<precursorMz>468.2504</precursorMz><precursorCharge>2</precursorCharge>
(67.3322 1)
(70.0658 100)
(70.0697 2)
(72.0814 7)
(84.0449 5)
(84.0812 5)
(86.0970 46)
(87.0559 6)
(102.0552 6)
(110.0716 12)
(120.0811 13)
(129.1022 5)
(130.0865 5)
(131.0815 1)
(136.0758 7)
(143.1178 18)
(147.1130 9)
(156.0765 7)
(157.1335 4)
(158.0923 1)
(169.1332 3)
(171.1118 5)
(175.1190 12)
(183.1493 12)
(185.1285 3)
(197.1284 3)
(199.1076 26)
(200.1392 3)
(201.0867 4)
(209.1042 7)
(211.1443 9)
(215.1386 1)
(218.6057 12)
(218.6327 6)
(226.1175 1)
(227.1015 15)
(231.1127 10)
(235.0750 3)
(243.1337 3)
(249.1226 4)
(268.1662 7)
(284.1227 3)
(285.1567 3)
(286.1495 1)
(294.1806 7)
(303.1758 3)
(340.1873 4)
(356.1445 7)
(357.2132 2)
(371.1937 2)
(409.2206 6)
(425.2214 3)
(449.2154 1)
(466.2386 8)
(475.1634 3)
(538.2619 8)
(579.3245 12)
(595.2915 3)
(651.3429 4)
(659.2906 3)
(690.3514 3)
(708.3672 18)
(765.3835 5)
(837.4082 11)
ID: GLNLEAYR
Confidence: 0.99
Calculated mass: 934.4872 Da
Matched intensity: 25%
Backbone bonds with an ion: 5 of 7
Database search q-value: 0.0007
Order not fixed by the main ion series: G1-L2, A6-Y7
Peak labels:
(67.3322 1) = unknown
(70.0658 100) = unknown
(70.0697 2) = unknown
(72.0814 7) = unknown
(84.0449 5) = immonium E-H2O
(84.0812 5) = unknown
(86.0970 46) = immonium L/I
(87.0559 6) = immonium N
(102.0552 6) = immonium E
(110.0716 12) = unknown
(120.0811 13) = unknown
(129.1022 5) = unknown
(130.0865 5) = unknown
(131.0815 1) = unknown
(136.0758 7) = immonium Y
(143.1178 18) = a2+
(147.1130 9) = unknown
(156.0765 7) = unknown
(157.1335 4) = unknown
(158.0923 1) = y1-NH3+
(169.1332 3) = unknown
(171.1118 5) = b2+
(175.1190 12) = y1+
(183.1493 12) = unknown
(185.1285 3) = unknown
(197.1284 3) = unknown
(199.1076 26) = unknown
(200.1392 3) = unknown
(201.0867 4) = unknown
(209.1042 7) = unknown
(211.1443 9) = unknown
(215.1386 1) = unknown
(218.6057 12) = unknown
(218.6327 6) = unknown
(226.1175 1) = unknown
(227.1015 15) = unknown
(231.1127 10) = unknown
(235.0750 3) = unknown
(243.1337 3) = unknown
(249.1226 4) = unknown
(268.1662 7) = unknown
(284.1227 3) = unknown
(285.1567 3) = b3+
(286.1495 1) = unknown
(294.1806 7) = unknown
(303.1758 3) = unknown
(340.1873 4) = unknown
(356.1445 7) = unknown
(357.2132 2) = unknown
(371.1937 2) = unknown
(409.2206 6) = y3+
(425.2214 3) = unknown
(449.2154 1) = unknown
(466.2386 8) = unknown
(475.1634 3) = unknown
(538.2619 8) = y4+
(579.3245 12) = unknown
(595.2915 3) = unknown
(651.3429 4) = y5+
(659.2906 3) = unknown
(690.3514 3) = unknown
(708.3672 18) = unknown
(765.3835 5) = y6+
(837.4082 11) = unknown

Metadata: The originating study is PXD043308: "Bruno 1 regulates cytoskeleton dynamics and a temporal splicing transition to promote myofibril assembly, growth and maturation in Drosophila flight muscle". The sample under study is from Drosophila melanogaster. Experimental condition: material: flight muscle. The digestion used trypsin. The mass spectrometer used was Q Exactive HF, with HCD as the fragmentation method.